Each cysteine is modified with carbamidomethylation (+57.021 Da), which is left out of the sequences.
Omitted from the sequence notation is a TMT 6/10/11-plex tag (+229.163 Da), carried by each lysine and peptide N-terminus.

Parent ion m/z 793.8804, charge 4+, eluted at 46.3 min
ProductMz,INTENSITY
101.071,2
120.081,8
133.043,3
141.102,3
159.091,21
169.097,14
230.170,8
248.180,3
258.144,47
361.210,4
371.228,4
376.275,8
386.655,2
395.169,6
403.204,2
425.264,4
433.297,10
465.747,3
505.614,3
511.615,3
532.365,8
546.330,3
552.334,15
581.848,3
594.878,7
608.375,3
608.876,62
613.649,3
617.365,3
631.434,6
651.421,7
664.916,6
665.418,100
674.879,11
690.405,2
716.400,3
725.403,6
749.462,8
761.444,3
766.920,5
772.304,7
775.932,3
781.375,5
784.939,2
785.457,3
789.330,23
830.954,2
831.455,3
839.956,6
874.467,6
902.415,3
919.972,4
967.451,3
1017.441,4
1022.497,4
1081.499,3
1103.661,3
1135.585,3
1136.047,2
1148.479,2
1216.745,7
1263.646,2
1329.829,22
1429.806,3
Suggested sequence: KFDIEAADTTQCWMDIPCEGGNR, confident
Elemental formula: C129[13C]8H212N34[15N]2O44S3
Calculated monoisotopic mass: 3171.4829 Da
Explained intensity: 27%
Bond coverage: 14 of 22
From protein: Adenylyl-sulfate reductase subunit beta (aprB, A0A6P1ZM66)
Position in protein: 145-167
Taxon: Oceanidesulfovibrio marinus
Neutral mass: 3171.492 Da
Order taken from the database: K1-D3, I4-E5, P17-E19, G20-R23
Annotated peaks: imm Q = 101.071, imm F = 120.081, imm C(cam) = 133.043, imm W = 159.091, whole tag = 230.170, y7-17^2 = 386.655, y7^2 = 395.169, y4 = 403.204, b3^2 = 425.264, b5^2 = 546.330, b6^2 = 581.848, b7^2 = 617.365, b8^2 = 674.879, b9-18^2 = 716.400, b9^2 = 725.403, b10-18^2 = 766.920, y7-17 = 772.304, b10^2 = 775.932, y7 = 789.330, b11-18^2 = 830.954, b11-18^2 13C = 831.455, b11^2 = 839.956, y8 = 902.415, b12^2 = 919.972, y9 = 1017.441, b15^2 = 1136.047, y10 = 1148.479
Probable co-eluting peptide: VDGSFTGEIQSEGTLVVGK, 3+, precursor 794.44. Ions: y1 = 376.275, y2 = 433.297, y3 = 532.365, y4 = 631.434, b8 = 1022.497, b9 = 1135.585, b10 = 1263.646

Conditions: The biological source of the sample is Oceanidesulfovibrio marinus. Experimental condition: run type: fraction series; strain: CS1; material: cells. enzyme=trypsin. Which instrument and fragmentation? Q Exactive Plus and HCD.